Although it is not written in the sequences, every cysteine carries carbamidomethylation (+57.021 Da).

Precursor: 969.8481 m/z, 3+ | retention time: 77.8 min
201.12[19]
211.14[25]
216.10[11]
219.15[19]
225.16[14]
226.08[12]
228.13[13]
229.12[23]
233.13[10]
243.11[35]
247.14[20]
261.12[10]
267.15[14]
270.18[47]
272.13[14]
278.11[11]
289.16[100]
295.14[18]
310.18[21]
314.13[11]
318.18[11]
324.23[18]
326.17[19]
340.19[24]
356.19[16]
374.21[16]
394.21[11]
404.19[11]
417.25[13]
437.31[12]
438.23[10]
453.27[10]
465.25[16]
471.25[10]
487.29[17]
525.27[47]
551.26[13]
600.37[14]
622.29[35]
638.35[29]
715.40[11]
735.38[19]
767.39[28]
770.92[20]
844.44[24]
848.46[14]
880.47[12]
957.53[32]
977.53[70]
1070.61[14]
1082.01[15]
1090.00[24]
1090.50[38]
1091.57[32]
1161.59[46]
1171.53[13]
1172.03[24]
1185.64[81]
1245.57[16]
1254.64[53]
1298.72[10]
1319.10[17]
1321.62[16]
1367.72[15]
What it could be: {"YPILLDELLDINQLYNPIELSQYK": "almost certain"}
Formula: C136H211N29O41 | Theoretical neutral mass: 2906.5317 Da | Precursor error: -3.2 ppm | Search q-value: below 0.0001 | Protein match: Bifunctional glutamine synthetase adenylyltransferase/adenylyl-removing enzyme (glnE, B6ELZ8) | Organism: Aliivibrio salmonicida
Ions assigned: internal LS (201.12), internal PI (211.14), internal SQ (216.10), internal IN (228.13), internal LD (229.12), a2 (233.13), internal NQ (243.11), b2 (261.12), internal YN (278.11), y2 (310.18), internal PIL (324.23), internal PIE (340.19), b3-H2O (356.19), b3 (374.21), internal PILL (437.31), y3 (438.23), internal PIEL (453.27), internal LLDE (471.25), b4 (487.29), y4 (525.27), b5 (600.37), y5 (638.35), b6 (715.40), y6 (767.39), b7 (844.44), y7 (880.47), b8 (957.53), y8 (977.53), b9 (1070.61), y9 (1091.57), b10 (1185.64), y10 (1254.64), b11 (1298.72), y11 (1367.72)

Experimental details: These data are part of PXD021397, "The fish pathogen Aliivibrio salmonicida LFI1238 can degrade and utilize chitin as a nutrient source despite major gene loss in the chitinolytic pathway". Species sampled: Aliivibrio salmonicida LFI1238. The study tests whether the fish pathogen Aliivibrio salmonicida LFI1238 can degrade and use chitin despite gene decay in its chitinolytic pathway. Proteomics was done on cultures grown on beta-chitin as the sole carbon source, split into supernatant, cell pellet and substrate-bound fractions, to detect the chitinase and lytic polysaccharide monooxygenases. The protease used was trypsin. Note that the data were acquired on Q Exactive with HCD fragmentation.